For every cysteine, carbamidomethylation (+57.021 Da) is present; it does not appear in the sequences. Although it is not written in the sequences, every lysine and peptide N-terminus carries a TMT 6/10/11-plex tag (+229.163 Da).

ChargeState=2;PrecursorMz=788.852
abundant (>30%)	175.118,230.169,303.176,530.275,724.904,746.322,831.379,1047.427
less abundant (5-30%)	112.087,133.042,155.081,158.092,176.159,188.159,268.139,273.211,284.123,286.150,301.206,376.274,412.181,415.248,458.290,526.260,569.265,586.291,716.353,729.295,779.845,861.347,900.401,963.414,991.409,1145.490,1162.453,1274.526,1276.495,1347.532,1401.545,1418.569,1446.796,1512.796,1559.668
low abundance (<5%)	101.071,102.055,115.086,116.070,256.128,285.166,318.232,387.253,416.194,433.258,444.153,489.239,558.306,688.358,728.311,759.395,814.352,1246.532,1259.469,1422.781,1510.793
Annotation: 175.118 [y(1) +R], 303.176 [y(2) +Q], 489.239 [y(4) +GE], 586.291 [y(5) +P], 746.322 [y(6) +C], 861.347 [y(7) +D], 1047.427 [y(8) +W], 1162.453 [y(9) +D], 1276.495 [y(10) +N], 301.206 [b(1) +A], 415.248 [b(2) +N], 530.275 [b(3) +D], 716.353 [b(4) +W], 831.379 [b(5) +D], 991.409 [b(6) +C], 1145.490 [b(8) +PG], 1274.526 [b(9) +E], 158.092 [y(1)-NH3], 285.166 [y(2)-H2O], 286.150 [y(2)-NH3], 569.265 [y(5)-NH3], 728.311 [y(6)-H2O], 729.295 [y(6)-NH3], 1259.469 [y(10)-NH3], 814.352 [b(5)-NH3], 273.211 [a(1)], 387.253 [a(2)], 688.358 [a(4)], 963.414 [a(6)], 1246.532 [a(9)], 779.845 [precursor-H2O^2+], 155.081 [int PG], 284.123 [int PGE], 412.181 [int PGEQ], 444.153 [int CPGE], 101.071 [imm(Q)], 102.055 [imm(E)], 112.087 [imm(R-NH3)], 133.042 [imm(C(cam))], 230.169 [tag ion]
Interpretation: ANDWDCPGEQR
Reliability: near certain
Modified residues: only the fixed ones
Formula: C62[13C]4H98N19[15N]O23S
Intensity explained: 77%
Protein: Uncharacterized protein (NEMVEDRAFT_v1g207973, A7S7G4)
Organism: Nematostella vectensis
Residues the ladder does not order: none

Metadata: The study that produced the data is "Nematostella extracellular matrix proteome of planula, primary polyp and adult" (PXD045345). The origin of the sample is Nematostella vectensis. Protein digestion was performed with trypsin. Acquisition was done on Q Exactive.